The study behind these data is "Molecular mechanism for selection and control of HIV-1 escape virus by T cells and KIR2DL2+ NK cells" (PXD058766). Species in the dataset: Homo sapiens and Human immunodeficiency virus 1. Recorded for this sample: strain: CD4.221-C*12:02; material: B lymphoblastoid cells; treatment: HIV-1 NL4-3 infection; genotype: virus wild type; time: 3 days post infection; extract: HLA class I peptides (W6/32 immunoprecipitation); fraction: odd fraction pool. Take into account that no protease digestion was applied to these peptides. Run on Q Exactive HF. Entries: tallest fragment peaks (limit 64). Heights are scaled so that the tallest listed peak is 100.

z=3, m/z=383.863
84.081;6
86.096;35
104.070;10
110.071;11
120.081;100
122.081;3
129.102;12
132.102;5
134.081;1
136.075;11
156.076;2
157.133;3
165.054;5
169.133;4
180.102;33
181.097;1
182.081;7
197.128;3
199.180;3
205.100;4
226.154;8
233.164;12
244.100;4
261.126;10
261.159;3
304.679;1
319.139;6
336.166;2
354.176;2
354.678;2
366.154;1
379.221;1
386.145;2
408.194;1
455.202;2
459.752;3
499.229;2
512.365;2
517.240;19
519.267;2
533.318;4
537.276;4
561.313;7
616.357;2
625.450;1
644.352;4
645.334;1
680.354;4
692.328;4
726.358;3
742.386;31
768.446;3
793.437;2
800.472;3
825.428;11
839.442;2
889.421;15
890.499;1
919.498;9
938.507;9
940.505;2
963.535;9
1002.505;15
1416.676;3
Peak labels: 182.08 (y_1) | 319.14 (y_2) | 517.24 (y_4) | 645.33 (y_5) | 742.39 (y_6) | 889.42 (y_7) | 1002.51 (y_8) | 261.16 (b_2) | 408.19 (b_3) | 499.23 (y_4-H2O) | 825.43 (y_7-CH4SO) | 938.51 (y_8-CH4SO) | 233.16 (a_2) | 226.15 (internal PK) | 261.13 (internal LM[+15.9949]) | 336.17 (internal PTH) | 561.31 (internal PKPTH) | 84.08 (imm(K-NH3)) | 86.10 (imm(L/I)) | 110.07 (imm(H)) | 120.08 (imm(F)) | 136.08 (imm(Y))
Candidate peptides:
* FLM[+15.9949]PKPTHY, 99%
Mods: oxidation on M3
Chemical formula: C55H80N12O13S
Calculated mass: 1148.5689 Da
Intensity explained: 65%
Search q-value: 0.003
Source protein: Transformation/transcription domain-associated protein (TRRAP, Q9Y4A5)
Species: Homo sapiens
Neutral mass: 1148.567 Da
Order not shown by the fragments: P6-T7